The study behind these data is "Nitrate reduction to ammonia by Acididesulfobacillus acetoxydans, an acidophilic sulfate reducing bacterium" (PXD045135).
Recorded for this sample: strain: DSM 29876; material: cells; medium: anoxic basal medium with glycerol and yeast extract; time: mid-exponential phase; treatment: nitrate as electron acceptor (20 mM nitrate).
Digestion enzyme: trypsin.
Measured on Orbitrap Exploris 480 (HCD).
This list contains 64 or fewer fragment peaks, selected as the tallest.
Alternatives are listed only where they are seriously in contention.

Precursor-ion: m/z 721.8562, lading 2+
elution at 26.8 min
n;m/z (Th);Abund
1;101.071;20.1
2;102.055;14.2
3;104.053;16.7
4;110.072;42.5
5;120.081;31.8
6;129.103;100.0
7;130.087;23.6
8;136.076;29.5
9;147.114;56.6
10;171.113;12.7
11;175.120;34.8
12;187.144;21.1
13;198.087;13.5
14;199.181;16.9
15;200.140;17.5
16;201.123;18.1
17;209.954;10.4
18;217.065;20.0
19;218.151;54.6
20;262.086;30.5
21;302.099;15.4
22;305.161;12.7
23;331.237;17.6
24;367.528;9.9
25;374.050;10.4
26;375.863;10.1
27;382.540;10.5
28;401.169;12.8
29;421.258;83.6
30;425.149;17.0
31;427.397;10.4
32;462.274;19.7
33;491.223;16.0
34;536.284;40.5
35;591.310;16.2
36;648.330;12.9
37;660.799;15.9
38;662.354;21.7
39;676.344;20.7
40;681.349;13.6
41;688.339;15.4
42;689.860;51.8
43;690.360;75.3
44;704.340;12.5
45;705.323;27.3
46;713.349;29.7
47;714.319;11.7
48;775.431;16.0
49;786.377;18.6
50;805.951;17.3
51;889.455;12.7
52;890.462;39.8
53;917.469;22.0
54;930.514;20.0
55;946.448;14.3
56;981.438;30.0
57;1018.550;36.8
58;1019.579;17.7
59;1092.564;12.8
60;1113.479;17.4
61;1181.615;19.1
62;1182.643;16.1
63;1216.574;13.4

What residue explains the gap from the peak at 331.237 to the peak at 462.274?
Here the gap is 131.037, a match for methionine (M) with its residue mass of 131.040.

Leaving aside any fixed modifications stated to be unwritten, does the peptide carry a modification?
Yes, it carries oxidation on M1.

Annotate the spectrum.
E immonium: 102.055
M immonium: 104.053
y1-H2O: 129.103
y1-NH3: 130.087
Y immonium: 136.076
y1: 147.114
b2-CH4SO: 198.087
y2-H2O: 200.140
y2-NH3: 201.123
y2: 218.151
b2: 262.086
y3: 331.237
b3: 425.149
y4: 462.274
b8(2+): 491.223
y5: 591.310
y11(2+): 648.330
y6: 662.354
parent-CH4SO(2+): 689.860
parent-CH4SO(2+)+i: 690.360
parent-NH3(2+): 713.349
y7: 775.431
y8: 890.462
b8: 981.438
y9: 1018.550
y10: 1181.615

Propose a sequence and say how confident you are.
M[+15.9949]NYKDIAEMLAK (99%)

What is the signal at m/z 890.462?
You are looking at y8 at m/z 890.462, which corresponds to the last 8 residues (DIAEMLAK), charge 1+.